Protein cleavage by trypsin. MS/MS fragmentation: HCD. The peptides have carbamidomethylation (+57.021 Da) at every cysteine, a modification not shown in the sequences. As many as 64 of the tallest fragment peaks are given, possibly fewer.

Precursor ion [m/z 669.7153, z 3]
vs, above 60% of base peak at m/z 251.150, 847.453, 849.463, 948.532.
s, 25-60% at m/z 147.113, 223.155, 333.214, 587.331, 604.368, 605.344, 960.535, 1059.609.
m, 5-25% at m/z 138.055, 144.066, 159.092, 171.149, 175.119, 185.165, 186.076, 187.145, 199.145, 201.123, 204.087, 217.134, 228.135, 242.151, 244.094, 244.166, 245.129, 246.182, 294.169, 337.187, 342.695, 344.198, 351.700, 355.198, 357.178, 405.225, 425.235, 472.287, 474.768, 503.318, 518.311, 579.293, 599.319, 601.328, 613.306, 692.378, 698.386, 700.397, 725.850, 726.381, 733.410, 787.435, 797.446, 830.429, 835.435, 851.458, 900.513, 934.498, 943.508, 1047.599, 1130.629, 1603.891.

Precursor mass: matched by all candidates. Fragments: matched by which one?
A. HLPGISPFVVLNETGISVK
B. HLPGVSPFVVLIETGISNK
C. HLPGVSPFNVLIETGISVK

A: HLPGISPFVVLNETGISVK. b and y ion matches: 19 for A, 5 for B and 9 for C.

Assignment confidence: very strong
Peaks accounted for: {"147.113": "y1", "171.149": "VV-CO internal", "199.145": "VV internal", "201.123": "IS internal", "217.134": "PF-CO internal", "223.155": "a2", "228.135": "LN internal", "244.094": "NE internal", "245.129": "PF internal", "246.182": "y2", "251.150": "b2", "294.169": "b6-H2O^2+", "333.214": "y3", "342.695": "b7-H2O^2+", "344.198": "PFV internal", "351.700": "b7^2+", "355.198": "PGIS internal", "357.178": "LNE internal", "405.225": "b4", "425.235": "b8^2+", "474.768": "b9^2+", "503.318": "y5", "518.311": "b5", "587.331": "b6-H2O", "599.319": "PGISPF internal", "604.368": "y6", "605.344": "b6", "733.410": "y7", "830.429": "y8-NH3", "847.453": "y8", "849.463": "b8", "943.508": "y9-NH3", "948.532": "b9", "960.535": "y9", "1047.599": "b10", "1059.609": "y10"}